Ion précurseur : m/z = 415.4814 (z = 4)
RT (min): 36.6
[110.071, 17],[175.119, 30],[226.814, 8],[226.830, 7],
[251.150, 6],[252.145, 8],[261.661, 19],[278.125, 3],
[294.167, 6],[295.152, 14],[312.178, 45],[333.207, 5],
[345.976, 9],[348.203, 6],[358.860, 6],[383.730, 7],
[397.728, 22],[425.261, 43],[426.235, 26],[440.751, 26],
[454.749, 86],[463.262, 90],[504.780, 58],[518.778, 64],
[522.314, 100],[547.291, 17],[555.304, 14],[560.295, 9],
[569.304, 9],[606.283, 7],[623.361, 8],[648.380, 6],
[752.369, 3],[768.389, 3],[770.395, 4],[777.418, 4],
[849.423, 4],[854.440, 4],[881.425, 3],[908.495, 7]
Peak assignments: y4 at 522.314, b6^2+ at 454.749, b7^2+ at 518.778, y2 at 312.178, y3 at 425.261, y1 at 175.119, b5^2+ at 426.235, b4^2+ at 397.728, y4^2+ at 261.661, immonium H at 110.071, y2-17 at 295.152, b8^2+ at 569.304, b8-18^2+ at 560.295, y5 at 623.361, b6 at 908.495, y2-18 at 294.167, b3-17 at 648.380, internal PLH at 348.203, internal LH at 251.150, b3^2+ at 333.207, b4-17 at 777.418
Leading candidate: [+304.2071]-RGFEGGQTPLHR
ID confidence: 99%
Lower-ranked matches: n/a
Modified residues: a TMTpro tag on the N-terminus | Mass error: -0.5 ppm | Matched intensity: 65% | Cleavages seen: 9 of 11 | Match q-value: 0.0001 | From protein: Large ribosomal subunit protein uL15 (rplO, Q6MJ31) | Protein positions: 49-60 | Taxon: Bdellovibrio bacteriovorus | Order taken from the database: R1-F3

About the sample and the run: Species: Bdellovibrio bacteriovorus HD100. Sample conditions: strain: HD100 and K-12 MG1655; material: cell pellet; genotype: wild type; medium: Ca/HEPES buffer. The digest was prepared with trypsin. These spectra were measured on Orbitrap Fusion Lumos.